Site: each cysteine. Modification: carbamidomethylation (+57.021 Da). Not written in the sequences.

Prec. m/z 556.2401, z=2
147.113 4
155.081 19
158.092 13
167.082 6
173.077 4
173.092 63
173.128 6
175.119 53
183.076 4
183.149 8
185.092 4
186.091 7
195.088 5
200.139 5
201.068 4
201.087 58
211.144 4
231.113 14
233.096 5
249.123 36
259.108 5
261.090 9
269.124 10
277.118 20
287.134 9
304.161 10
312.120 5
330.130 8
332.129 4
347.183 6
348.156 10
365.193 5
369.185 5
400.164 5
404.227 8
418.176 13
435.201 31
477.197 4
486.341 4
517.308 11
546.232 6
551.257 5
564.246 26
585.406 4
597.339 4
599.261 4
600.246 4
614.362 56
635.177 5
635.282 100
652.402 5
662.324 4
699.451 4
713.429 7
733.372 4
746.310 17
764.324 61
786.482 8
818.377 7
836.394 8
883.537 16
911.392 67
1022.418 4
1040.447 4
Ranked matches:
1. AEFEAEMER - 0.99
Formula: C46H70N12O18S | Intensity explained: 68% | Bonds covered: 7 of 8 | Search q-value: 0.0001 | Stretches of unproven order: A1-E2
Explained peaks:
  158.09 y1-NH3
  173.09 a2
  175.12 y1
  183.08 b2-H2O
  201.09 b2
  233.10 internal EM-CO
  249.12 internal EF-CO
  259.11 internal EF-H2O
  261.09 internal EM
  277.12 internal EF
  287.13 y2-NH3
  304.16 y2
  312.12 internal EAE-H2O
  330.13 internal EAE
  332.13 internal AEM
  348.16 b3
  418.18 y3-NH3
  435.20 y3
  477.20 b4
  546.23 y4-H2O
  564.25 y4
  635.28 y5
  746.31 y6-H2O
  764.32 y6
  911.39 y7
  1022.42 y8-H2O

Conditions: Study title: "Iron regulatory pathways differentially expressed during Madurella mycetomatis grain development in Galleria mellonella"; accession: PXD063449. Sample: Madurella mycetomatis. The sample: strain: MM55; material: mycelia; treatment: iron limitation; time: 7 days; medium: iron-deplete yeast nitrogen base with glucose and glutamine, pH 6.5; extract: SDS lysate, FASP tryptic digest. Protein digestion was performed with trypsin. Acquisition: HCD on Q Exactive.